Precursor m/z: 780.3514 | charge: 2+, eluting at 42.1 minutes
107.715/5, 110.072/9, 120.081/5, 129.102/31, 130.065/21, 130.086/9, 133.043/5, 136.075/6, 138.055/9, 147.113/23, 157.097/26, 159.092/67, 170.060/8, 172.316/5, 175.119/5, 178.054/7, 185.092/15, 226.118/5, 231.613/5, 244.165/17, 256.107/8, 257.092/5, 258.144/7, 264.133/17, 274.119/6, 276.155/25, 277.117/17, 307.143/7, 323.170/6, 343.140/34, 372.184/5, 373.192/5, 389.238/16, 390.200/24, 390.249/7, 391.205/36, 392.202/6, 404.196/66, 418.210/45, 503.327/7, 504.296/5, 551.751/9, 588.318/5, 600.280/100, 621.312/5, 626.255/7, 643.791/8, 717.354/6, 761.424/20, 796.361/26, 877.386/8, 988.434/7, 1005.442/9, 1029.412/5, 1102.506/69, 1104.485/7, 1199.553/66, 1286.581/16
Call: WSSPPQC[Carbamidomethyl]EGLPC[Propionamide]K
How sure: 0.75
Precursor neutral mass: 1558.688 Da
Fragment matches: 129.10 (y(1)-H2O) | 130.09 (y(1)-NH3) | 133.04 (C(cam) immonium) | 147.11 (y(1)) | 157.10 (SP-CO internal) | 159.09 (W immonium) | 185.09 (SP internal) | 226.12 (PQ internal) | 256.11 (b(2)-H2O) | 274.12 (b(2)) | 323.17 (PPQ internal) | 343.14 (b(3)-H2O) | 418.21 (y(3)) | 551.75 (y(9)++) | 588.32 (y(5)) | 600.28 (y(10)++) | 643.79 (y(11)++) | 717.35 (y(6)) | 877.39 (y(7)) | 988.43 (y(8)-NH3) | 1005.44 (y(8)) | 1029.41 (b(9)) | 1102.51 (y(9)) | 1199.55 (y(10)) | 1286.58 (y(11))

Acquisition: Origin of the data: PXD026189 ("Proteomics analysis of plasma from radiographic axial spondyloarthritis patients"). Origin (species): Homo sapiens. Sample conditions: material: depleted plasma; time: baseline; treatment: none (pre-treatment); clinical group: axial spondyloarthritis, non-responder. The digesting enzyme was trypsin. Data were collected on Q Exactive HF.